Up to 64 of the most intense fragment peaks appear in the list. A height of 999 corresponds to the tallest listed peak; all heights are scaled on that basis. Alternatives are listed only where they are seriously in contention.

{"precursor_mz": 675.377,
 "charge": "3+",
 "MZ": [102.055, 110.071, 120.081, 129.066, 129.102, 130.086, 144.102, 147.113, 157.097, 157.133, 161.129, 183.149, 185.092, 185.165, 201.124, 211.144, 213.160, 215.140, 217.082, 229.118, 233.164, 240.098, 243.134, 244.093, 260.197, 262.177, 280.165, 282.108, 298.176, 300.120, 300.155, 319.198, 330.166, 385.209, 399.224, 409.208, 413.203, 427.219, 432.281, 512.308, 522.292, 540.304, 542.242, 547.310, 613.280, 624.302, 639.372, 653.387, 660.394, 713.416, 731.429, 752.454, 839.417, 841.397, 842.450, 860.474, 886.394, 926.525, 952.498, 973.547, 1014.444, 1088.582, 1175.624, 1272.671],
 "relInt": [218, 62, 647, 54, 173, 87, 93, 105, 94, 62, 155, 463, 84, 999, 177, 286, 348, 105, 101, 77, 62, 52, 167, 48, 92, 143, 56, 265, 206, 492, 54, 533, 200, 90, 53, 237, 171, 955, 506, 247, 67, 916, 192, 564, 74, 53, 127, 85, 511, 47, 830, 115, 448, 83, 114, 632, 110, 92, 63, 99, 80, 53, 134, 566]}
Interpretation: no reliable match
Neutral mass: 2023.109 Da

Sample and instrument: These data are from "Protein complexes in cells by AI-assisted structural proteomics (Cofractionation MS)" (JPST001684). The sample comes from Bacillus subtilis subsp. subtilis str. 168. Experimental condition: strain: 168. The proteins were cleaved with trypsin. Analysis was carried out on Q Exactive.